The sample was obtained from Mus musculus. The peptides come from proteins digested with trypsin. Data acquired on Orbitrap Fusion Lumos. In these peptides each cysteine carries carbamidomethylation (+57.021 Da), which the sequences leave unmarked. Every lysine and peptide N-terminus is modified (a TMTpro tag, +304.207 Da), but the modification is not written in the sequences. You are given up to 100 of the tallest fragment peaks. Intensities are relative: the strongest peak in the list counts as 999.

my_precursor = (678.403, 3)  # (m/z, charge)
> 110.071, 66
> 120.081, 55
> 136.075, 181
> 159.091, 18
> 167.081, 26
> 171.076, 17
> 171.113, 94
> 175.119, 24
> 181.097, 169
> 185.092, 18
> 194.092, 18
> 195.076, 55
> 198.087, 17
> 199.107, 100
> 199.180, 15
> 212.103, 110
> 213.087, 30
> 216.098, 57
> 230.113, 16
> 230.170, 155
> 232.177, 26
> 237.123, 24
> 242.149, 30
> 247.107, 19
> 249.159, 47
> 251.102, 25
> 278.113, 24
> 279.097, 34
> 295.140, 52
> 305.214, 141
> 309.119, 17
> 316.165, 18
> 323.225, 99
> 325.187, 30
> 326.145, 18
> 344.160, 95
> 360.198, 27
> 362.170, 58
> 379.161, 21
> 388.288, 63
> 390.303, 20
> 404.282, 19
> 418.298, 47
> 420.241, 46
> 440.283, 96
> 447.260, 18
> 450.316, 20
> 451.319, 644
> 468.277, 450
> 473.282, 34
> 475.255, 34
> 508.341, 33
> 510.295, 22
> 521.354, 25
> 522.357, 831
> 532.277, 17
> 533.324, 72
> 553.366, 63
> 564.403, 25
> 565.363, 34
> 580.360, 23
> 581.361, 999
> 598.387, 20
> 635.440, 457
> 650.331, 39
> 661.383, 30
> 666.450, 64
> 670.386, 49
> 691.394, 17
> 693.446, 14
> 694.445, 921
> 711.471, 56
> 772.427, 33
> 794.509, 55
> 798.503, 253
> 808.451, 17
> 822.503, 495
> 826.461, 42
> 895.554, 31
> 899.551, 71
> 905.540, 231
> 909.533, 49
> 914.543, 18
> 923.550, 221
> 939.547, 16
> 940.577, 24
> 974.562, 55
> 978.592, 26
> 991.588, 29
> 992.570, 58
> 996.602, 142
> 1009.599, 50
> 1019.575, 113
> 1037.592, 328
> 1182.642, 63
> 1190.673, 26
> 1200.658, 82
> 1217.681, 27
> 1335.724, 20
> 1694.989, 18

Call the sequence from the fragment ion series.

The precursor's neutral mass is 2032.187 Da, given m/z 678.403 and charge 3+.

Beginning at water plus a proton (19.018), read the y ions from the C-terminus:
y1 451.319: +432.301 = K(+304.21)
y2 522.357: +71.038 = A
y3 635.440: +113.083 = L/I
y4 798.503: +163.063 = Y
y5 899.551: +101.048 = T
y6 996.602: +97.051 = P
Delta (MH+ - last y): 1036.59 = an unassigned stretch

Reading the b ions from the N-terminus, with a proton (1.007) as the start:
b1 468.277: +467.270 = Y with the terminal +304.21
b2 581.361: +113.084 = L/I
b3 694.445: +113.084 = L/I
b4 822.503: +128.058 = Q
b5 923.550: +101.047 = T
b6 1037.592: +114.042 = N

Matched peptide: YLLQTNPTYLAK. Calculated mass: 2032.185 Da. These steps cannot tell L from I.

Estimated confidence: 99%
What each peak is: 581.361 = b2, 694.445 = b3, 522.357 = y2, 451.319 = y1, 822.503 = b4, 635.440 = y3, 468.277 = b1, 1037.592 = b6, 798.503 = y4, 905.540 = b5-H2O, 923.550 = b5, 136.075 = immonium Y, 181.097 = int PT-H2O, 996.602 = y6, 305.214 = whole tag, 1019.575 = b6-H2O, 212.103 = int NP, 199.107 = int PT, 440.283 = a1, 344.160 = int PTY-H2O, 171.113 = int PT-CO, 899.551 = y5, 666.450 = a3, 553.366 = a2, 362.170 = int PTY, 216.098 = int TN, 794.509 = a4, 1009.599 = a6, 670.386 = y9++, 475.255 = int PTYL, 895.554 = a5, 242.149 = int LQ, 1217.681 = b8-H2O, 978.592 = y6-H2O, 198.087 = int TN-H2O, 230.113 = int QT